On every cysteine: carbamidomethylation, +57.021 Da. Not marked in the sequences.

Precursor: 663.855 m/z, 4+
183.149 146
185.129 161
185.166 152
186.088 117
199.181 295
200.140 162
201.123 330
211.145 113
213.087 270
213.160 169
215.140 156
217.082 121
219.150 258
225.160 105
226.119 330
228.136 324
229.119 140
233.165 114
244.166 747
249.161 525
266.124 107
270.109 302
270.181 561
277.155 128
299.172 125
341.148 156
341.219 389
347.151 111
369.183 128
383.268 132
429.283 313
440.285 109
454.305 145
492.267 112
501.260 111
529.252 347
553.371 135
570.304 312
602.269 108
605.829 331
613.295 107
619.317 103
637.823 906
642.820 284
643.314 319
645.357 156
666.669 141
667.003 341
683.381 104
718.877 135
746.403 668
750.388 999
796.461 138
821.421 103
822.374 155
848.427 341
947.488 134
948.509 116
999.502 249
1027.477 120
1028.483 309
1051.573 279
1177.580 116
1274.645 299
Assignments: 244.17 [y2]; 429.28 [y4]; 645.36 [y6]; 746.40 [y7]; 1177.58 [y11]; 1274.65 [y12]; 637.82 [y12(2+)]; 750.39 [y15(2+)]; 270.18 [b3]; 383.27 [b4]; 454.31 [b5]; 553.37 [b6]; 605.83 [y12-CH4SO(2+)]; 848.43 [y17-H2O(2+)]; 226.12 [int PGA]; 270.11 [int DPG]; 341.15 [int DPGA]
Best candidate: GVLIAVLDTGVDPGAPGM(ox)QVTTDGKPK (90%)
Modified residues: oxidation on M18; Molecular formula: C115H194N30O39S; Intensity explained: 43%; Cleavages seen: 11 of 26; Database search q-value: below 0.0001; Stretches of unproven order: G1-L3, L7-D12, P13-A15, G17-V20, T22-D23, G24-K25, P26-K27

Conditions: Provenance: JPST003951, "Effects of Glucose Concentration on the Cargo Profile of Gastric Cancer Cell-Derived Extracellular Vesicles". The sample comes from Mus musculus. Conditions of this sample: strain: GAN-KP gastric cancer cells; material: extracellular vesicles from conditioned medium. Proteolysis was carried out with trypsin. Data acquired on Q Exactive.